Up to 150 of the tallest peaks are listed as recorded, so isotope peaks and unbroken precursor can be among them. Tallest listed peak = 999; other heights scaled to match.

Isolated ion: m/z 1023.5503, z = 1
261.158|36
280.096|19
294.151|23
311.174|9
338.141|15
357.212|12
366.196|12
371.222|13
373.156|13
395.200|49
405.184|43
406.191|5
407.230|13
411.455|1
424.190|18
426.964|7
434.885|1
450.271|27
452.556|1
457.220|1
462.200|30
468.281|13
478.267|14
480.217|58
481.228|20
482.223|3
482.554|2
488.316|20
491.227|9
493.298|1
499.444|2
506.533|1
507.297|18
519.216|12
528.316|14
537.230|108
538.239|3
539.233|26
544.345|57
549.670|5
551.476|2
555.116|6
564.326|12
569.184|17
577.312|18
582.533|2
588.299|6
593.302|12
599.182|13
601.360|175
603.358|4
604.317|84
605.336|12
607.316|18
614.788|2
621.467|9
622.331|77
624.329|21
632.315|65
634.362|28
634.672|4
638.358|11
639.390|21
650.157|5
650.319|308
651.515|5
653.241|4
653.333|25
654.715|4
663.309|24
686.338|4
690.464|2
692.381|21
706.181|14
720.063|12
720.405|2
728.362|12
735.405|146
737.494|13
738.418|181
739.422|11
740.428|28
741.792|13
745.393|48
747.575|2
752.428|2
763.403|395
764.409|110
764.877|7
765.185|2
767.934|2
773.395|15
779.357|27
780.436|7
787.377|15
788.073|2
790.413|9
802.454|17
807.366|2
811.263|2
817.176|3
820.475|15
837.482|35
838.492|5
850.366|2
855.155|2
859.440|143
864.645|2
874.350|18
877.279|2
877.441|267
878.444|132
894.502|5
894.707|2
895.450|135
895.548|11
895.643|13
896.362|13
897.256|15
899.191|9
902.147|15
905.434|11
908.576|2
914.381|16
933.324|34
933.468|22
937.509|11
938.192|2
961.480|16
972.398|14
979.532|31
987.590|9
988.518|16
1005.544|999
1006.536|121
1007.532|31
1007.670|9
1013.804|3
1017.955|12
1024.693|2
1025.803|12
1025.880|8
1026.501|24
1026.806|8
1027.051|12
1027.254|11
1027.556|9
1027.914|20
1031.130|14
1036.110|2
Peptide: EGVHGGLINK
Confidence: 99%
Next best: n/a
Modifications: none
Monoisotopic mass: 1022.5509 Da
Error: -7.7 ppm
Share of listed intensity explained: 70%
Cleavages seen: 9 of 9
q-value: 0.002
From protein: Profilin-1 (PFN1, P07737)
Position in protein: 117-126
Organism: Homo sapiens
Neutral mass: 1022.543 Da
Peak assignments:
m/z 261.158: y2 +NK
m/z 544.345: y5 +GLI
m/z 601.360: y6 +G
m/z 738.418: y7 +H
m/z 837.482: y8 +V
m/z 894.502: y9 +G
m/z 480.217: b5
m/z 537.230: b6 +G
m/z 650.319: b7 +L
m/z 763.403: b8 +I
m/z 877.441: b9 +N
m/z 820.475: y8-NH3
m/z 462.200: b5-H2O
m/z 519.216: b6-H2O
m/z 632.315: b7-H2O
m/z 745.393: b8-H2O
m/z 859.440: b9-H2O
m/z 622.331: a7
m/z 735.405: a8
m/z 1005.544: parent-H2O
m/z 294.151: int GVH
m/z 481.228: b5 13C
m/z 482.223: b5 13C2
m/z 538.239: b6 13C
m/z 739.422: y7 13C
m/z 764.409: b8 13C
m/z 838.492: y8 13C
m/z 878.444: b9 13C
m/z 1006.536: parent-H2O 13C
m/z 1007.532: parent-H2O 13C2

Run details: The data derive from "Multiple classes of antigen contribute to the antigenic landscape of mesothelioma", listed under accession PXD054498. The sample derives from Homo sapiens. There was no protease digestion in this experiment. Instrument of acquisition: Bruker Daltonics timsTOF series.